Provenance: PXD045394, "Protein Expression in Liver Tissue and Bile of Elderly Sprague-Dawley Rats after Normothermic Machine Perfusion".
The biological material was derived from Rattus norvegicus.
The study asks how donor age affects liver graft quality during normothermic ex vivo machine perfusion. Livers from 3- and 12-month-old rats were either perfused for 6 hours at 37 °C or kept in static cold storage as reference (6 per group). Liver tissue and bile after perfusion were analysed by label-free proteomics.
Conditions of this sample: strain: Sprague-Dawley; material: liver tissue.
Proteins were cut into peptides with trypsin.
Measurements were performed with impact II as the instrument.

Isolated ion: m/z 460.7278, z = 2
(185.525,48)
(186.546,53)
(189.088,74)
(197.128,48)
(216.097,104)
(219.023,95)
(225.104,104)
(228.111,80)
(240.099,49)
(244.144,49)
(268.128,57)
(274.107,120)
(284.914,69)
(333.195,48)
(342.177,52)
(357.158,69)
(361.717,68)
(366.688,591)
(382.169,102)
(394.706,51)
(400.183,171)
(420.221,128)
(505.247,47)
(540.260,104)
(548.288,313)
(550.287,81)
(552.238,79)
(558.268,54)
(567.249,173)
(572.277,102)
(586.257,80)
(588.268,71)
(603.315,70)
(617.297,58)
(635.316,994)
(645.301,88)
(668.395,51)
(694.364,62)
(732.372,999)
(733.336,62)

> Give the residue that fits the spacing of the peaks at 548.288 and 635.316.
The peaks are 87.028 apart, matching serine (S) with residue mass 87.032.

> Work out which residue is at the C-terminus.
Lysine [K].

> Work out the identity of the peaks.
333.195 y2 +WK, 420.221 y3 +S, 548.288 y5 +GA, 635.316 y6 +S, 732.372 y7 +P, 366.688 y7^2, 189.088 b2 +ST, 588.268 b7, 617.297 y6-18, 268.128 b3-18, 216.097 SGA internal, 400.183 PSGAS internal

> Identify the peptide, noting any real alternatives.
1. STPSGASWK [0.98]

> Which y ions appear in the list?
y2, y3, y5, y6 and y7.

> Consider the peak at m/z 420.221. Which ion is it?
What appears at m/z 420.221 is y3, namely the last 3 residues (SWK), charge 1+.